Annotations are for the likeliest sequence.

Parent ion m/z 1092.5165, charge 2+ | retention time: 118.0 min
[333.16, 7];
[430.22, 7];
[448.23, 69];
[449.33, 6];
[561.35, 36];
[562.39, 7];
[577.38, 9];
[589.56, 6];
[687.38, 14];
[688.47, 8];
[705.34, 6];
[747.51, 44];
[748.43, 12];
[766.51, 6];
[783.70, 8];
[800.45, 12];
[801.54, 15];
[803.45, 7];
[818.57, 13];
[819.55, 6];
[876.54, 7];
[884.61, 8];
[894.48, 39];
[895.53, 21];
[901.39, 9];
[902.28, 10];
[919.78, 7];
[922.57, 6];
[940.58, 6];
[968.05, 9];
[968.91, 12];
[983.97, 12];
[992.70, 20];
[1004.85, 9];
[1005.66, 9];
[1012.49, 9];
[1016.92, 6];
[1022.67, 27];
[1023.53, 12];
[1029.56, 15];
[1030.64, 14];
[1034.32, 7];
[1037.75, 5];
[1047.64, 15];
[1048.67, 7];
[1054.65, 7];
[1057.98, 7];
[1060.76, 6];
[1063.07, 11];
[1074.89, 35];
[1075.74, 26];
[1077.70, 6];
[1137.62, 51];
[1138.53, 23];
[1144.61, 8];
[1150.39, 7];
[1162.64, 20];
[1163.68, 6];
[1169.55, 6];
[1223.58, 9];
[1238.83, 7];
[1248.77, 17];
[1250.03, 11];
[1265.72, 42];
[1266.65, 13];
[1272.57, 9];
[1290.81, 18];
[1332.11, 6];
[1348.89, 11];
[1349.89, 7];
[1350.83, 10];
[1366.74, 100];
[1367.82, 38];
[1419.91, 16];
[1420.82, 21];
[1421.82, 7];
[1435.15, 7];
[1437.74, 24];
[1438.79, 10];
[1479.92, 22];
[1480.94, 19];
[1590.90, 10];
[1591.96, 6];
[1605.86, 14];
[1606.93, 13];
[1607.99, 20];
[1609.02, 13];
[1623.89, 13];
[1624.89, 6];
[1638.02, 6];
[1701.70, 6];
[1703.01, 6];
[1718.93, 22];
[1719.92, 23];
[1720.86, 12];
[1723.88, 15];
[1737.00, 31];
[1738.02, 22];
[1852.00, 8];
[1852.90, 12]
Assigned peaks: {"y3": 333.16, "y4": 448.23, "y5": 561.35, "y6": 747.51, "y7": 894.48, "y8": 1022.67, "y9": 1137.62, "y10": 1265.72, "y11": 1366.74, "y12": 1479.92, "y13": 1607.99, "y16^2": 992.70, "b5": 577.38, "b6": 705.34, "b7": 818.57, "b9": 1047.64, "b10": 1162.64, "b11": 1290.81, "b12": 1437.74, "b13": 1623.89, "b14": 1737.00, "b15": 1852.00, "y4-18": 430.22, "y7-18": 876.54, "y10-17": 1248.77, "y13-17": 1590.90, "b6-18": 687.38, "b7-18": 800.45, "b7-17": 801.54, "b8-18": 901.39, "b9-18": 1029.56, "b10-18": 1144.61, "b11-18": 1272.57, "b12-18": 1419.91, "b12-17": 1420.82, "b13-18": 1605.86, "b14-18": 1718.93, "y4 iso1": 449.33, "y5 iso1": 562.39, "y6 iso1": 748.43, "b7 iso1": 819.55, "y7 iso1": 895.53, "y8 iso1": 1023.53, "b9 iso1": 1048.67, "y9 iso1": 1138.53, "b10 iso1": 1163.68, "y10 iso1": 1266.65, "y11 iso1": 1367.82, "b12-17 iso1": 1421.82, "b12 iso1": 1438.79, "y12 iso1": 1480.94, "y13-17 iso1": 1591.96, "b13-18 iso1": 1606.93, "y13 iso1": 1609.02, "b13 iso1": 1624.89, "b14 iso1": 1738.02}
Potential peptides:
  VTFNDQLTQDQFWLN(deam)GEK (98%)
Modifications: deamidation on N15; Chemical formula: C98H142N24O33; Bonds covered: 12 of 17; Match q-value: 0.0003; Protein match: diphosphomevalonate decarboxylase (mvaD, A0A0H3K6I2)

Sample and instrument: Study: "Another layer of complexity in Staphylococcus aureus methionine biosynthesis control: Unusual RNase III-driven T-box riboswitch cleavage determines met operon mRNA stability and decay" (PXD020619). In terms of species, the sample is from Staphylococcus aureus subsp. aureus str. Newman. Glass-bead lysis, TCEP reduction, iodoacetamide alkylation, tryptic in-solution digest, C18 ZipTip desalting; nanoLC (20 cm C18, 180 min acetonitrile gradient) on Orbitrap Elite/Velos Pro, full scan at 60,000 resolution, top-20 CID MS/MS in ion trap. Sample details: strain: Newman; material: cells; medium: chemically defined medium without methionine; treatment: methionine addition after methionine deprivation; dose: 10 mM methionine; time: 240 min after methionine addition; method: Orbitrap Elite, label-free. Digest: trypsin. Method used for fragmentation: CID. Fragment tolerance: 0.5 m/z.